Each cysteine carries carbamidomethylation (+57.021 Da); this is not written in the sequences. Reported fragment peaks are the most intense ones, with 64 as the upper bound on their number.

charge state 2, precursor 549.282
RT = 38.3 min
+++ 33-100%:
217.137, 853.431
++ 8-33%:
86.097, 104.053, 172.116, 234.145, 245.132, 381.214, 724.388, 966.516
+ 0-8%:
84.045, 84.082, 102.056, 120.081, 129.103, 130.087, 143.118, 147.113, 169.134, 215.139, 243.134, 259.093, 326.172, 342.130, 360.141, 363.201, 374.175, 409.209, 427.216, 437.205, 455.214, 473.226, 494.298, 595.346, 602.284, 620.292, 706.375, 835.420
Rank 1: MIEETIFSK (99%)
Molecular formula: C49H80N10O16S
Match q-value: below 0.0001
Protein: Purine nucleoside phosphoramidase (hinT, A0A6L9JI19)
Protein's organism: Photorhabdus laumondii
Observed mass: 1096.549 Da
Ion assignments: {"imm E-H2O": 84.045, "imm K-NH3": 84.082, "imm L/I": 86.097, "imm E": 102.056, "imm M": 104.053, "imm F": 120.081, "y1-H2O": 129.103, "y1-NH3": 130.087, "y1": 147.113, "internal-TI": 215.139, "a2": 217.137, "y2": 234.145, "internal-IE": 243.134, "b2": 245.132, "internal-EE": 259.093, "internal-EET-H2O": 342.130, "internal-EET": 360.141, "y3-H2O": 363.201, "b3": 374.175, "y3": 381.214, "y7(2+)": 427.216, "internal-IEET": 473.226, "y4": 494.298, "y5": 595.346, "y6-H2O": 706.375, "y6": 724.388, "y7-H2O": 835.420, "y7": 853.431, "y8": 966.516}

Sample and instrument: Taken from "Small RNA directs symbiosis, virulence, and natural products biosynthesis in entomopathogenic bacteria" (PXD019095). Taxon: Photorhabdus laumondii. Digest: trypsin. Acquisition was done on Q Exactive.